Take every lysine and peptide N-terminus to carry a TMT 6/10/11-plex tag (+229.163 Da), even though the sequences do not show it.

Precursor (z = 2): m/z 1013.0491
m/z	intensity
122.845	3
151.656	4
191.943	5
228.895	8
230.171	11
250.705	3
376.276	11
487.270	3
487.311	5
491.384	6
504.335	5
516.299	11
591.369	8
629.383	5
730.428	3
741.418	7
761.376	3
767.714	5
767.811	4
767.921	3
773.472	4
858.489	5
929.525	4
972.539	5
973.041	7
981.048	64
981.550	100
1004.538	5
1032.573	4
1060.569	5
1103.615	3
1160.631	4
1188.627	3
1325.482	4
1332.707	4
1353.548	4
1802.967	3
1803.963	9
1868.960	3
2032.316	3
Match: TGQITQAMQM[+15.9949]VSGAK
Match probability: 0.99
Formula: C79[13C]8H151N21[15N]2O27S2; Precursor mass error: +1.8 ppm; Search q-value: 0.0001; Organism: Lacticaseibacillus rhamnosus; Observed mass: 2024.084 Da
Annotated peaks:
ion	m/z
prec-CH4SO 2+ isotope	981.550
prec-CH4SO 2+	981.048
whole tag	230.171
y(1)	376.276
b(3)	516.299
y(4)	591.369
b(8)	1060.569
b(6)	858.489
b(4)	629.383
y(3)	504.335
prec-NH3 2+	1004.538
y(3)-NH3	487.311
a(8)	1032.573
b(7)	929.525
y(6)-CH4SO	773.472
a(9)	1160.631
y(9)-CH4SO	1103.615
b(5)	730.428
b(9)	1188.627

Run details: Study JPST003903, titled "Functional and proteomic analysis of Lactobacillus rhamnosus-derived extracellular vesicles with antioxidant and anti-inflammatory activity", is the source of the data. Sampled organism(s): Lacticaseibacillus rhamnosus. The proteins were cleaved with trypsin. Peptide fragmentation: HCD.